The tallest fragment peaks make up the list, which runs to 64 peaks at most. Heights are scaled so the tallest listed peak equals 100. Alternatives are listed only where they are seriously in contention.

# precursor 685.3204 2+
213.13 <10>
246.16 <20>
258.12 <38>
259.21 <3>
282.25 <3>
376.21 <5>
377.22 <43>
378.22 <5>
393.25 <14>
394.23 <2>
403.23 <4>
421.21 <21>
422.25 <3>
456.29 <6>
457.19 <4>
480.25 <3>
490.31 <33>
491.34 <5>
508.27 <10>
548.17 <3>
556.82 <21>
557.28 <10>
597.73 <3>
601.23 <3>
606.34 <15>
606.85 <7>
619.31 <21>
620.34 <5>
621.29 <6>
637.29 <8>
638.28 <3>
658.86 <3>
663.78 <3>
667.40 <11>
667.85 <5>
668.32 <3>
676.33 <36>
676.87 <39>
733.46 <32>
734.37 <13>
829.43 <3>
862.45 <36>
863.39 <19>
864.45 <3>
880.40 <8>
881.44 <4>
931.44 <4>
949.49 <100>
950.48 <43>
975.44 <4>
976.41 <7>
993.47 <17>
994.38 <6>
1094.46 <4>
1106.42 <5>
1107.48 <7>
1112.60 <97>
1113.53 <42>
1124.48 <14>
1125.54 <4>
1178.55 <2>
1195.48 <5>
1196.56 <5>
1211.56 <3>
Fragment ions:
- y2 +AR, 246.16
- y3 +M, 377.22
- y4 +L, 490.31
- y5 +E, 619.31
- y6 +N, 733.46
- y7 +E, 862.45
- y8 +S, 949.49
- y9 +Y, 1112.60
- y9(2+), 556.82
- y10 +V, 1211.56
- y10(2+), 606.34
- b3 +TGV, 258.12
- b4 +Y, 421.21
- b5 +S, 508.27
- b6 +E, 637.29
- b8 +NE, 880.40
- b9 +L, 993.47
- b10 +M, 1124.48
- b11 +A, 1195.48
- y5-H2O, 601.23
- y8-H2O, 931.44
- y9-H2O, 1094.46
- b4-H2O, 403.23
- b9-H2O, 975.44
- b9-NH3, 976.41
- b10-H2O, 1106.42
- b10-NH3, 1107.48
- b11-NH3, 1178.55
- a4, 393.25
- a5, 480.25
- precursor-H2O(2+), 676.33
- y3 iso1, 378.22
- b4 iso1, 422.25
- y4 iso1, 491.34
- y5 iso1, 620.34
- b6 iso1, 638.28
- y6 iso1, 734.37
- b8 iso1, 881.44
- y8 iso1, 950.48
- b9 iso1, 994.38
- y9 iso1, 1113.53
- b10 iso1, 1125.54
- b11 iso1, 1196.56
Hits:
1. TGVYSENELMAR (high, 99%)
Modifications: none | Chemical formula: C57H92N16O21S | Calculated monoisotopic mass: 1368.6344 Da | Precursor error: -5.9 ppm | Intensity explained: 84% | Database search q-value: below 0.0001 | Measured neutral mass: 1368.626 Da | Order taken from the database: T1-G2

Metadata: Sampled organism(s): Prymnesium parvum. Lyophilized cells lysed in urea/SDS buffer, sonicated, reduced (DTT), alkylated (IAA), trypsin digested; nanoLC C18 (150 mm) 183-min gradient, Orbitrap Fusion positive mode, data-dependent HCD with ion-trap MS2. Digest: trypsin. Setup: Orbitrap Fusion, CID. The fragment scans are low resolution (about ±0.5 m/z).